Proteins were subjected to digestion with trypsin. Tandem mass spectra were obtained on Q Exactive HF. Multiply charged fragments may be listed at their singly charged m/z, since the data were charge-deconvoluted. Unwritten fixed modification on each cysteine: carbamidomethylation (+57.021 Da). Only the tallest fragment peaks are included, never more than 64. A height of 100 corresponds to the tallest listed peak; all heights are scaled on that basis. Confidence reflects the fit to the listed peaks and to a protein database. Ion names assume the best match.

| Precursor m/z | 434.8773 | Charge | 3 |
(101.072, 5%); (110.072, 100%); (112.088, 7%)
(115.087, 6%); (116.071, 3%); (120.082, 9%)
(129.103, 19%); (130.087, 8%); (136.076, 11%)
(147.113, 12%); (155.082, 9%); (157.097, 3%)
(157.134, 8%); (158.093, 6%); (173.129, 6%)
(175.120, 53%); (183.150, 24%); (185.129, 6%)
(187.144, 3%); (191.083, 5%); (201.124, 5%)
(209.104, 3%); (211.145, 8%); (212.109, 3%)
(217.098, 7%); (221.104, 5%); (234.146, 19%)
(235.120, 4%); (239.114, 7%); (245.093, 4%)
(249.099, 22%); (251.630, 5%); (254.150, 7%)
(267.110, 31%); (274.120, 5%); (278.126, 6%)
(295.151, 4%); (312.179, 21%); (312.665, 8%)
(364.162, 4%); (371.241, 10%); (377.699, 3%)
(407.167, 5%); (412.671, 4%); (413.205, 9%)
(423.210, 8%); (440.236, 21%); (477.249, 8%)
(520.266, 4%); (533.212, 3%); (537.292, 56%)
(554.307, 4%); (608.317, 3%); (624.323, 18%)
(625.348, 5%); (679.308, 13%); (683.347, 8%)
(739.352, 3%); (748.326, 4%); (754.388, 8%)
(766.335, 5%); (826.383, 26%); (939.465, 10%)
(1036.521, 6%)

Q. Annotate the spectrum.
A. [(175.120, "y1 +R"), (312.179, "y2 +H"), (440.236, "y3 +Q"), (537.292, "y4 +P"), (624.323, "y5 +S"), (312.665, "y5++"), (739.352, "y6 +D"), (826.383, "y7 +S"), (939.465, "y8 +L"), (1036.521, "y9 +P"), (267.110, "b2 +(ac)-SH"), (364.162, "b3 +P"), (477.249, "b4 +L"), (679.308, "b6 +SD"), (766.335, "b7 +S"), (158.093, "y1-NH3"), (295.151, "y2-NH3"), (423.210, "y3-NH3"), (212.109, "y3-NH3++"), (520.266, "y4-NH3"), (249.099, "b2-H2O"), (748.326, "b7-H2O"), (239.114, "a2"), (173.129, "int(LS-CO)"), (183.150, "int(PL-CO)"), (201.124, "int(LS)"), (211.145, "int(PL)"), (235.120, "int(HP)"), (413.205, "int(PLSD)"), (101.072, "Q immonium"), (110.072, "H immonium"), (112.088, "R-NH3 immonium")]

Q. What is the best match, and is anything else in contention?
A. (ac)-SHPLSDSPQHR (0.99)

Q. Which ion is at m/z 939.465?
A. m/z 939.465, ion y8, the last 8 residues (LSDSPQHR), charge 1+.

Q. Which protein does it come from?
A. Calerythrin (SRIMR7_39055, A0ABY3ZEB1), residues 2 to 12.

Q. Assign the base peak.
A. m/z 110.072 is due to H immonium, that is, the immonium ion of histidine.

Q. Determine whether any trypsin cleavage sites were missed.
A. Zero.